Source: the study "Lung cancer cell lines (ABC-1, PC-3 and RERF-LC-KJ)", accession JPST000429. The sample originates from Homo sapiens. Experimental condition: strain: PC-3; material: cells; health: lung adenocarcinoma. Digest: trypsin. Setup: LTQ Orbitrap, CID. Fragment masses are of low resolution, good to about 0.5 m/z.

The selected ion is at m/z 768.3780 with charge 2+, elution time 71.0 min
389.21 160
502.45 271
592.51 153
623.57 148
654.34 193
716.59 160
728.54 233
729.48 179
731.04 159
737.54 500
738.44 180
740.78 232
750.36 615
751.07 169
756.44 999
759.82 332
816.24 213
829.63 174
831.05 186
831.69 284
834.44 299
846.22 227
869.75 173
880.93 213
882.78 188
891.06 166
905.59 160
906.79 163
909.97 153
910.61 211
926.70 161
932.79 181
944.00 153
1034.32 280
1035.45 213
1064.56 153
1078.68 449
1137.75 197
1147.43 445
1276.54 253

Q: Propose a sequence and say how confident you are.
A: TTEEMLEAELELK (confidence 99%)

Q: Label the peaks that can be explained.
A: y3 389.21; y4 502.45; b7 834.44; b9 1034.32; b10 1147.43; b11 1276.54; b7-18 816.24; precursor-18^2 759.82; b9+i 1035.45

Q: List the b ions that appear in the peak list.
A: b7, b9, b10 and b11.

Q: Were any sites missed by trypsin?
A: No site was missed.